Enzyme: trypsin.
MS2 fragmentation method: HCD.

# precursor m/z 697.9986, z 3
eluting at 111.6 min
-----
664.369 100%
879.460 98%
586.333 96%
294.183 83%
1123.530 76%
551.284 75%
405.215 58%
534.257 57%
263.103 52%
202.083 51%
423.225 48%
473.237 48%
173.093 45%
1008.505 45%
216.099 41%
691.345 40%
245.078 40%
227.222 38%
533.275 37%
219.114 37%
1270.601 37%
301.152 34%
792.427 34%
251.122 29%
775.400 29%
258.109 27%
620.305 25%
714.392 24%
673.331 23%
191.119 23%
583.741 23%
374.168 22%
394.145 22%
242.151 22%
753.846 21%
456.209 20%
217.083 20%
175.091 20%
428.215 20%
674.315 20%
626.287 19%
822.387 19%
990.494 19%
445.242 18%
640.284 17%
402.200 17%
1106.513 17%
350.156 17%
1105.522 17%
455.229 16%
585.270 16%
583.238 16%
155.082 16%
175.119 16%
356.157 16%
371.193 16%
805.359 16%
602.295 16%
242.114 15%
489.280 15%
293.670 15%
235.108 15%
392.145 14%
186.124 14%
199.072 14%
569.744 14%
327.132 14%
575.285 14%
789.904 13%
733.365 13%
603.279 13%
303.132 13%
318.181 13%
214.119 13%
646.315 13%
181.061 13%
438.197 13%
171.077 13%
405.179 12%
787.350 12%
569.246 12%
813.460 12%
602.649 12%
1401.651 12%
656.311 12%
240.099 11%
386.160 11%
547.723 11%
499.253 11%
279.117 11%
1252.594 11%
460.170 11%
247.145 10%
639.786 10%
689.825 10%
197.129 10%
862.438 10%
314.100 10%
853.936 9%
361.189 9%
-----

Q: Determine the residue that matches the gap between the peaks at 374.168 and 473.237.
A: The two peaks differ by 99.069; this matches valine (V), residue mass 99.068.

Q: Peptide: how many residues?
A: It contains 18 residues.

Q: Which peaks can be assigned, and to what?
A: 294.18 (y2 +FK), 423.23 (y3 +E), 551.28 (y4 +Q), 664.37 (y5 +I), 792.43 (y6 +Q), 879.46 (y7 +S), 1008.51 (y8 +Q[Deamidated]), 1123.53 (y9 +D), 1270.60 (y10 +F), 1401.65 (y11 +M), 173.09 (b2 +AT), 374.17 (b4 +SN), 473.24 (b5 +V), 620.31 (b6 +F), 691.35 (b7 +A), 822.39 (b8 +M), 405.22 (y3-H2O), 533.28 (y4-H2O), 534.26 (y4-NH3), 775.40 (y6-NH3), 862.44 (y7-NH3), 990.49 (y8-H2O), 1105.52 (y9-H2O), 1106.51 (y9-NH3), 1252.59 (y10-H2O), 155.08 (b2-H2O), 242.11 (b3-H2O), 356.16 (b4-H2O), 455.23 (b5-H2O), 456.21 (b5-NH3), 602.30 (b6-H2O), 603.28 (b6-NH3), 673.33 (b7-H2O), 674.32 (b7-NH3), 805.36 (b8-NH3), 445.24 (a5), 186.12 (int NV-CO), 191.12 (int FA-CO), 199.07 (int Q[Deamidated]S-H2O), 202.08 (int SN), 214.12 (int NV), 216.10 (int SQ), 217.08 (int Q[Deamidated]S), 219.11 (int FA), 235.11 (int FD-CO), 240.10 (int QE-H2O), 242.15 (int QI), 245.08 (int DQ[Deamidated]), 247.15 (int VF), 251.12 (int MF-CO), 258.11 (int QE), 263.10 (int FD), 279.12 (int MF), 301.15 (int SNV), 303.13 (int TSN), 318.18 (int VFA), 350.16 (int FAM), 361.19 (int NVF), 371.19 (int IQE), 392.15 (int FDQ[Deamidated]), 394.15 (int MFD), 402.20 (int TSNV), 405.18 (int QEF), 460.17 (int DQ[Deamidated]SQ), 499.25 (int QIQE)

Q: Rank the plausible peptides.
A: ATSNVFAMFDQ[Deamidated]SQIQEFK
How sure: 0.99

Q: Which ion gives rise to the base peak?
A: It is y5 at m/z 664.369: the last 5 residues (IQEFK), charge 1+.

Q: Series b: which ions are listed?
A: b2, b4, b5, b6, b7 and b8.

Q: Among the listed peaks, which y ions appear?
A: y2, y3, y4, y5, y6, y7, y8, y9, y10 and y11.